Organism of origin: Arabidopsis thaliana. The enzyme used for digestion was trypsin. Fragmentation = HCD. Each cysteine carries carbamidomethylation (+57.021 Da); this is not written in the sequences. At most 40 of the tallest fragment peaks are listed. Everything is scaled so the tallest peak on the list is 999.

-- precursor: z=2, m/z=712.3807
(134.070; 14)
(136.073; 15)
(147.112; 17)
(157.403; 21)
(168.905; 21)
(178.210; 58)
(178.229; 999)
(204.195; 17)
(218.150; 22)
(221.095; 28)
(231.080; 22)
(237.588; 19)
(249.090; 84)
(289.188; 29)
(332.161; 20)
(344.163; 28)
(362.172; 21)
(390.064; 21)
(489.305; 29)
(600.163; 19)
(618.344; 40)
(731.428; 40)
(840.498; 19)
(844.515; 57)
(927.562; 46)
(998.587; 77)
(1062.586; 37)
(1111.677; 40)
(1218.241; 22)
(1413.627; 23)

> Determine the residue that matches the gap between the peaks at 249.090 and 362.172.
The spacing comes out at 113.082. That corresponds to leucine or isoleucine (L/I), residue mass 113.084.

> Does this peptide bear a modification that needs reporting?
Yes, report oxidation on M1 and oxidation on M5.

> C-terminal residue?
Lysine, symbol K.

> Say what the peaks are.
mz,ion
147.112,y1 +K
218.150,y2 +A
289.188,y3 +A
489.305,y5 +SI
618.344,y6 +E
731.428,y7 +L
844.515,y8 +L
1062.586,y10 +AM(ox)
249.090,b2 +M(ox)T
362.172,b3 +I
998.587,y10-CH4SO
1111.677,y11-CH4SO
231.080,b2-H2O
344.163,b3-H2O
221.095,a2
332.161,IAM(ox) internal

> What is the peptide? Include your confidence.
  M(ox)TIAM(ox)LLESIAAK: 0.99

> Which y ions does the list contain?
y1, y2, y3, y5, y6, y7, y8 and y10.

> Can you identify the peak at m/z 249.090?
The ion b2 accounts for m/z 249.090: the first 2 residues (MT), charge 1+.